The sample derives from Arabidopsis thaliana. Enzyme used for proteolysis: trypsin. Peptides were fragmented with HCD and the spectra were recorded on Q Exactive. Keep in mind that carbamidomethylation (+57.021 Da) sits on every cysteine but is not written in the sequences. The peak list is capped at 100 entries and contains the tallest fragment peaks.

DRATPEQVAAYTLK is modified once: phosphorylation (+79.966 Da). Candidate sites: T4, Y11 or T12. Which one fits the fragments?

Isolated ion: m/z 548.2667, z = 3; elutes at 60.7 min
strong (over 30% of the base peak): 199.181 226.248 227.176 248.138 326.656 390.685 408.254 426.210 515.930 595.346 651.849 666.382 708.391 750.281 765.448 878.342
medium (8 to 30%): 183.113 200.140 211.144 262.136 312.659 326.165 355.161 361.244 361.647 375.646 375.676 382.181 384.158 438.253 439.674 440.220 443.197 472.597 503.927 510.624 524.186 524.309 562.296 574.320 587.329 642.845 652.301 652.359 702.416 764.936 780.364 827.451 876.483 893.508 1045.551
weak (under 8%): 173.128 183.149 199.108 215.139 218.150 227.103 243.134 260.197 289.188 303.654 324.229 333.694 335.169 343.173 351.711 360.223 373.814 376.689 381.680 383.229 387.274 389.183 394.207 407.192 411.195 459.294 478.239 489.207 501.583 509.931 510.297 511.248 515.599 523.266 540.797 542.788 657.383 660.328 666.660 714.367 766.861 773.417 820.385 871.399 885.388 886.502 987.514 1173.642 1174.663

Site = T4; peptide = DRAT[+79.9663]PEQVAAYTLK. Localization to T4 is in line with y(6) at 666.382, b(6) at 750.281 and y(7) at 765.448; localization to Y11 is not. For y(6) at 666.382, b(6) at 750.281 and y(7) at 765.448, T4 gives a match and placement on T12 gives none.

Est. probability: 99%
Peak annotations: 260.197 -> y(2) +LK; 361.244 -> y(3) +T; 524.309 -> y(4) +Y; 595.346 -> y(5) +A; 666.382 -> y(6) +A; 333.694 -> y(6)(2+); 765.448 -> y(7) +V; 383.229 -> y(7)(2+); 893.508 -> y(8) +Q; 343.173 -> b(3) +DRA; 524.186 -> b(4) +T[+79.9663]; 750.281 -> b(6) +PE; 375.646 -> b(6)(2+); 878.342 -> b(7) +Q; 439.674 -> b(7)(2+); 489.207 -> b(8)(2+) +V; 876.483 -> y(8)-17; 438.253 -> y(8)-18(2+); 426.210 -> b(4)-98; 523.266 -> b(5)-98; 262.136 -> b(5)-98(2+); 652.301 -> b(6)-98; 326.656 -> b(6)-98(2+); 780.364 -> b(7)-98; 390.685 -> b(7)-98(2+); 440.220 -> b(8)-98(2+); 355.161 -> internal PEQ; 407.192 -> internal AAYT
Likely co-fragmented peptide: LLIEKDDLKDVAAAK, 3+, precursor 547.99. Ions: 218.150 -> y(2); 227.176 -> b(2); 289.188 -> y(3); 360.223 -> y(4); 459.294 -> y(5); 574.320 -> y(6); 702.416 -> y(7); 827.451 -> b(7); 1045.551 -> y(10); 1173.642 -> y(11)